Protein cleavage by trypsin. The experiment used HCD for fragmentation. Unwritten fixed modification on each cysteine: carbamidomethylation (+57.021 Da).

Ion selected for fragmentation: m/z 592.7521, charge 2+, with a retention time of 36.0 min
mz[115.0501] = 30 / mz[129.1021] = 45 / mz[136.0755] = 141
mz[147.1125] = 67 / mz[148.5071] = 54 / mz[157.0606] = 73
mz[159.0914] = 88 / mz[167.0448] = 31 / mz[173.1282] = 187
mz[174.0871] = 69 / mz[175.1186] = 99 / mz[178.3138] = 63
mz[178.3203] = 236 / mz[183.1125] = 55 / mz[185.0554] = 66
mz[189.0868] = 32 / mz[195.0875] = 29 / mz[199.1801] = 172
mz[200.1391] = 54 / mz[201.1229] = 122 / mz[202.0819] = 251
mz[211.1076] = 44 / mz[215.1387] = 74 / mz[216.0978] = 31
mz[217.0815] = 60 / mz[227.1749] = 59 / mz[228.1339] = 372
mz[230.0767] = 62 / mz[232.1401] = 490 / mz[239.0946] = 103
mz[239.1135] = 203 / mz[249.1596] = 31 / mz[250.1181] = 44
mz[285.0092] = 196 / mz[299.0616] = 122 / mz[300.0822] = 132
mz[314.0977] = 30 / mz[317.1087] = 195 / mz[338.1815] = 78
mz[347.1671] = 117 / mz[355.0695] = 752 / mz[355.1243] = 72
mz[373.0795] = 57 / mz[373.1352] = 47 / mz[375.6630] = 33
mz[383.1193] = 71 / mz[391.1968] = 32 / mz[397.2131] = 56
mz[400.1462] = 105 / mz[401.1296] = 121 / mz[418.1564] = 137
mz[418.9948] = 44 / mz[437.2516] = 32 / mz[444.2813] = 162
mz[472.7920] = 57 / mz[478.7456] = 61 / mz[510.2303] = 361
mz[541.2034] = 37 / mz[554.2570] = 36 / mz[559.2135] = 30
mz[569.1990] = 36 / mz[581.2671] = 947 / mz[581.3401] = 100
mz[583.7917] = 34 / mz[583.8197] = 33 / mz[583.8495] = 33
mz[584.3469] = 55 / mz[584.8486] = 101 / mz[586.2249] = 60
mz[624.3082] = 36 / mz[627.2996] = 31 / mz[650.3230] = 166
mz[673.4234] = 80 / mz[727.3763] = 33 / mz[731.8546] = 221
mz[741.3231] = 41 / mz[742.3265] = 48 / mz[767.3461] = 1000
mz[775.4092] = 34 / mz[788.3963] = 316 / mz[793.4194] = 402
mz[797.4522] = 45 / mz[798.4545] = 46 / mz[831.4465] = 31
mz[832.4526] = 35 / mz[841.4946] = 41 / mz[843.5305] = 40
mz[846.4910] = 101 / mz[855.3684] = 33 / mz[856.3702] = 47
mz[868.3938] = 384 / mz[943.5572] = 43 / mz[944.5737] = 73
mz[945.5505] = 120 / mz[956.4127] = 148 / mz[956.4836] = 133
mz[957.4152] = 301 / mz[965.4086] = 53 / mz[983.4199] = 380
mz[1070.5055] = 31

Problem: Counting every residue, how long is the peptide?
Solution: Residues: 10.

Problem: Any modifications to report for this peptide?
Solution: Modifications to report: none.

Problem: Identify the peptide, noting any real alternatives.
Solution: SNDTWAYDGR, 99%

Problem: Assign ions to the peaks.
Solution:
| m/z | ion |
|---|---|
| 175.1186 | y1 |
| 232.1401 | y2 |
| 347.1671 | y3 |
| 510.2303 | y4 |
| 581.2671 | y5 |
| 767.3461 | y6 |
| 868.3938 | y7 |
| 983.4199 | y8 |
| 202.0819 | b2 |
| 317.1087 | b3 |
| 418.1564 | b4 |
| 375.6630 | y6-NH3^2 |
| 965.4086 | y8-H2O |
| 185.0554 | b2-NH3 |
| 300.0822 | b3-NH3 |
| 400.1462 | b4-H2O |
| 401.1296 | b4-NH3 |
| 586.2249 | b5-H2O |
| 174.0871 | a2 |
| 189.0868 | int(DT-CO) |
| 217.0815 | int(DT) |
| 230.0767 | int(ND) |
| 136.0755 | imm(Y) |
| 159.0914 | imm(W) |
Further peaks fit a co-eluting peptide: LNYPDHPSLK, 2+, precursor 592.31. Ions: y1 147.1125, b2 228.1339, b3 391.1968, y4 444.2813, y5 581.3401, y7 793.4194, y8 956.4836